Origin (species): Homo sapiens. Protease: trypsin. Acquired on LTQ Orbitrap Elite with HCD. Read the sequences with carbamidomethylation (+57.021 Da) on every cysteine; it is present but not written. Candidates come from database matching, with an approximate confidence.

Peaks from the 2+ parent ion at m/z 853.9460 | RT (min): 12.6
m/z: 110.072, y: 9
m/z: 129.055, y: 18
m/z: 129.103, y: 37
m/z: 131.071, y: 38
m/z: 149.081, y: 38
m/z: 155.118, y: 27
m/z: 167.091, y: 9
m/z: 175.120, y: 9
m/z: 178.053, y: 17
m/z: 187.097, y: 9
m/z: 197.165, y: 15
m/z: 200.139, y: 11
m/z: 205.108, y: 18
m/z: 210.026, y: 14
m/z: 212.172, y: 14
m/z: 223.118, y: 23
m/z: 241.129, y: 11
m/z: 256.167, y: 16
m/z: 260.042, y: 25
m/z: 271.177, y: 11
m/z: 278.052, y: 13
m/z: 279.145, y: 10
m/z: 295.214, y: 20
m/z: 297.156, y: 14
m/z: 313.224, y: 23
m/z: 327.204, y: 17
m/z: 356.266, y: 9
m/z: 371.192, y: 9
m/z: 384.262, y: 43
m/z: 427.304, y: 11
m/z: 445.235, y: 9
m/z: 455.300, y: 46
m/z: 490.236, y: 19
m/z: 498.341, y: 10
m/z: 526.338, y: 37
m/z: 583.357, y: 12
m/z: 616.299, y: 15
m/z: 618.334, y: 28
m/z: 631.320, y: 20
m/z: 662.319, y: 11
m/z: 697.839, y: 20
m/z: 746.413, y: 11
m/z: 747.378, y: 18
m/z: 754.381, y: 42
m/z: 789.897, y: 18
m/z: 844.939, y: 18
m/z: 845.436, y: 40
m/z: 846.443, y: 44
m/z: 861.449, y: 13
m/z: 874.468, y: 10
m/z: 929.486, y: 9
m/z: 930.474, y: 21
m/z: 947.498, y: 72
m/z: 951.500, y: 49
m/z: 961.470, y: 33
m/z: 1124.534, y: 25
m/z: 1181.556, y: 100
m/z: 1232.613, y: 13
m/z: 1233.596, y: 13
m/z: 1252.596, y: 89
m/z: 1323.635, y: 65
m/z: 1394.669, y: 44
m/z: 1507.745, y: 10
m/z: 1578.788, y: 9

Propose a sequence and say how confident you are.
KALAAAGYDVEKNNSR, 99%

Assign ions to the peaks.
y1 = 175.120, b2 = 200.139, internal ALA = 256.167, b3-H2O = 295.214, b3 = 313.224, internal ALAA = 327.204, a4 = 356.266, b4 = 384.262, a5 = 427.304, b5 = 455.300, y4 = 490.236, a6 = 498.341, b6 = 526.338, b7 = 583.357, y5 = 618.334, y12^2 = 662.319, y13^2 = 697.839, y6 = 747.378, y14^2 = 754.381, y15^2 = 789.897, p-H2O^2 = 844.939, p-NH3^2 = 845.436, y7 = 846.443, b9 = 861.449, y8 = 961.470, y9 = 1124.534, y10 = 1181.556, y11 = 1252.596, y12 = 1323.635, y13 = 1394.669, y14 = 1507.745, y15 = 1578.788

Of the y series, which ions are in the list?
y1, y4, y5, y6, y7, y8, y9, y10, y11, y12, y13, y14 and y15.

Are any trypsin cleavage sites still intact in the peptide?
Missed cleavage count: 2; located after K1 and K12.

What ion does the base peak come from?
m/z 1181.556 is y10: the last 10 residues (GYDVEKNNSR), charge 1+.